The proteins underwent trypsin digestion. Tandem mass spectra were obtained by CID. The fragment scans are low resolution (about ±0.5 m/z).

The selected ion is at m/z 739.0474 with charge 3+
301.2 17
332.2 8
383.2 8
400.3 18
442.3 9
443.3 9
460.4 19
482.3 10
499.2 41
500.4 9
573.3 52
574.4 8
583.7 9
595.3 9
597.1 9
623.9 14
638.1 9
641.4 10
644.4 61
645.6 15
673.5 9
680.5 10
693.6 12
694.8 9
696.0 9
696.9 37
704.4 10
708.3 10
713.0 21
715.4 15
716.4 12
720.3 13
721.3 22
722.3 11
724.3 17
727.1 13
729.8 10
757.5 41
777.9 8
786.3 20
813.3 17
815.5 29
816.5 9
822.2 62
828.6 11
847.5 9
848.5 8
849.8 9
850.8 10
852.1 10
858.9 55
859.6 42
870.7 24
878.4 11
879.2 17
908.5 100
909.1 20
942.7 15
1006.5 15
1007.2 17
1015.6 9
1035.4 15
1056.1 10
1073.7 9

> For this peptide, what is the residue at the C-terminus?
Residue: lysine (K).

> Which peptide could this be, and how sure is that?
NADVVSFDNSPQALLALQQGK, probability 0.99

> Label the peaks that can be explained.
| m/z | ion |
|---|---|
| 301.2 | b(3) |
| 332.2 | y(3) |
| 383.2 | b(4)-NH3 |
| 400.3 | b(4) |
| 460.4 | y(4) |
| 482.3 | b(5)-NH3 |
| 499.2 | b(5) |
| 500.4 | b(5) iso1 |
| 573.3 | y(5) |
| 574.4 | y(5) iso1 |
| 644.4 | y(6) |
| 673.5 | b(13)²⁺ |
| 715.4 | b(7)-H2O |
| 757.5 | y(7) |
| 786.3 | b(15)²⁺ |
| 815.5 | y(15)²⁺ |
| 822.2 | b(16)²⁺ |
| 858.9 | y(16)²⁺ |
| 870.7 | y(8) |
| 878.4 | b(17)²⁺ |
| 908.5 | y(17)²⁺ |
| 942.7 | b(18)²⁺ |
| 1006.5 | b(19)²⁺ or y(19)-H2O²⁺ |
| 1015.6 | y(19)²⁺ |

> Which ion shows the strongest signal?
The ion y(17)²⁺ gives the peak at m/z 908.5; it corresponds to the last 17 residues (VSFDNSPQALLALQQGK), charge 2+.

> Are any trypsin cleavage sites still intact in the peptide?
No site was missed.

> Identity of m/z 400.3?
You are looking at b(4) at m/z 400.3, which corresponds to the first 4 residues (NADV), charge 1+.

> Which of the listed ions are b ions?
b3, b4, b5, b13, b15, b16, b17 and b18.